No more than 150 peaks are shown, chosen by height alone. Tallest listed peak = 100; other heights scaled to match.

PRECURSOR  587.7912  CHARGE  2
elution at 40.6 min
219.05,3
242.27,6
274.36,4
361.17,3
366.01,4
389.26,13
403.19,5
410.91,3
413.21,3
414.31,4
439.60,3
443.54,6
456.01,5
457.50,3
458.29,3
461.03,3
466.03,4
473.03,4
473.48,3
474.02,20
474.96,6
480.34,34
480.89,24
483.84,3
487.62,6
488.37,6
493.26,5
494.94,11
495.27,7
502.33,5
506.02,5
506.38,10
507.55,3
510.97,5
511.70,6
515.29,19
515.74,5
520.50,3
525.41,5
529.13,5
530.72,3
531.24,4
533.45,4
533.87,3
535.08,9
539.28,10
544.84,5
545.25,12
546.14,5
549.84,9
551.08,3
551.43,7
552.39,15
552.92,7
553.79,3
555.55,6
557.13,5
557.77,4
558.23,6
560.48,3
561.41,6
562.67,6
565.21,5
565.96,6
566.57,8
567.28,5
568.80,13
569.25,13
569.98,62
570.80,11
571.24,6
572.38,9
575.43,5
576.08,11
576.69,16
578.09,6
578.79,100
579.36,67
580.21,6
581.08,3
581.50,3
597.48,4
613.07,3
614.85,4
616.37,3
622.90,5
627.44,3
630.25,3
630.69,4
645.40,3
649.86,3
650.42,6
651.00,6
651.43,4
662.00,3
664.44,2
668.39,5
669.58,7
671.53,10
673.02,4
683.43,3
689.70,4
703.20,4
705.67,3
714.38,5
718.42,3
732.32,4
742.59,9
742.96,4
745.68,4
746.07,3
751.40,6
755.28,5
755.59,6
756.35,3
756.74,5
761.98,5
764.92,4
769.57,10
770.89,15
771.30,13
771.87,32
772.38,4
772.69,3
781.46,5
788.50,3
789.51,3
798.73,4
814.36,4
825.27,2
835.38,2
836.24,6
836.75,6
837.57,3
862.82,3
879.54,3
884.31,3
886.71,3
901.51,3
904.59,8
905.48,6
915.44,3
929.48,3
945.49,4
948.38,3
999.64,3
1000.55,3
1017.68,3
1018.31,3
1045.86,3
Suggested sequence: QMC(cam)PIGVDVR - 95%
Formula: C48H83N15O15S2 | Share of listed intensity explained: 14% | Backbone bonds with an ion: 5 of 9 | Protein: Peroxidase 45 (PER45, Q96522) | Residues: 230-239 | Precursor neutral mass: 1173.568 Da | Order taken from the database: Q1-M2, C3-I5, D8-V9
Annotation: y_3 389.26; b_3-NH3 403.19; y_4 488.37; y_5 545.25; y_5 isotope 546.14; p-H2O++ 578.79; b_5 630.25; y_8 915.44; b_9 1000.55

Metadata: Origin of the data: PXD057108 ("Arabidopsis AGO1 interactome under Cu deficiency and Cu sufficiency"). Species: Arabidopsis thaliana. Experimental condition: strain: Col-0; material: seedlings; time: 12 days growth; extract: Strep-Tactin affinity purification of TST-AGO1 complexes. Protease for the digest: trypsin. The spectra come from Orbitrap Fusion, and fragmentation was by CID. The fragment scans are low resolution (about ±0.5 m/z).